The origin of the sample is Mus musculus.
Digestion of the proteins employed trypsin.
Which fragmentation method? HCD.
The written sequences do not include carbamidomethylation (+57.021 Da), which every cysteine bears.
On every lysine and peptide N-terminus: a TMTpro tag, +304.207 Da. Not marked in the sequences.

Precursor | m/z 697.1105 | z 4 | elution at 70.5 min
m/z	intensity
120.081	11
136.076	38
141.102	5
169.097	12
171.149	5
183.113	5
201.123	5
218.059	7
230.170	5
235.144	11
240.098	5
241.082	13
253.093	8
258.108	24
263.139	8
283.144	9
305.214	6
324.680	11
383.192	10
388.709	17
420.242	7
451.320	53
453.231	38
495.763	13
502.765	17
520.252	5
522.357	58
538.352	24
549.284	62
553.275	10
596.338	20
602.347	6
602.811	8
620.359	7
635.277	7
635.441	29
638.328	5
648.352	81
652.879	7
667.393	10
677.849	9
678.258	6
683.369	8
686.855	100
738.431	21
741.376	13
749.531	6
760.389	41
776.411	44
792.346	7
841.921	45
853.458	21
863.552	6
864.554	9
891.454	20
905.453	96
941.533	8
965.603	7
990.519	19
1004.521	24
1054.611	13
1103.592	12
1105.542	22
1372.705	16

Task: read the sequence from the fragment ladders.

Since the precursor at m/z 697.1105 has charge 4+, its neutral mass is 2784.413 Da.

y series, read from the C-terminus, beginning at water plus a proton (19.018):
y1 451.320: +432.302 = K(+304.21)
y2 538.352: +87.032 = S
y3 667.393: +129.041 = E
y4 738.431: +71.038 = A
y5 853.458: +115.027 = D
y6 990.519: +137.061 = H
y7 1105.542: +115.023 = D
y? 1372.705: +267.163 = a gap of unknown composition
Whole peptide (MH+) minus the last y ion: 1412.72 = a gap of unknown composition

With a proton (1.007) as the starting point, the b ladder from the N-terminus reads:
b1 420.242: +419.235 = D with the terminal +304.21
b2 549.284: +129.042 = E
b3 648.352: +99.068 = V
b4 776.411: +128.059 = Q
b5 905.453: +129.042 = E
b6 1004.521: +99.068 = V
b7 1103.592: +99.071 = V

Across the two ladders, b 1103.592 to the complement of y 1372.705: 310.13 = tentatively F + Y, order unknown

Reading, N- to C-terminus: DEVQEVV[310.13 Da][267.163 Da]DHDAESK (unresolved stretches are given as masses).

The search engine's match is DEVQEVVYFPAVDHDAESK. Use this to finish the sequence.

YF accounts for the 310.13 gap (calc. 310.132).
PAV accounts for the 267.163 gap (calc. 267.158).
The whole peptide comes to 2784.410 Da, against 2784.413 measured.

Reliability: 99%
Peak labels: {"451.32": "y1", "538.35": "y2", "667.39": "y3", "738.43": "y4", "853.46": "y5", "990.52": "y6", "495.76": "y6²⁺", "1105.54": "y7", "553.28": "y7²⁺", "602.81": "y8²⁺", "638.33": "y9²⁺", "1372.71": "y10", "686.86": "y10²⁺", "760.39": "y11²⁺", "841.92": "y12²⁺", "891.45": "y13²⁺", "420.24": "b1", "549.28": "b2", "648.35": "b3", "776.41": "b4", "905.45": "b5", "1004.52": "b6", "1103.59": "b7", "677.85": "y10-H2O²⁺", "620.36": "a3", "141.10": "internal-PA-CO", "169.10": "internal-PA", "235.14": "internal-VY-CO", "240.10": "internal-QE-H2O", "253.09": "internal-DH", "258.11": "internal-QE", "263.14": "internal-VY", "383.19": "internal-PAVD", "520.25": "internal-PAVDH", "635.28": "internal-PAVDHD", "120.08": "F immonium", "136.08": "Y immonium", "305.21": "tag ion"}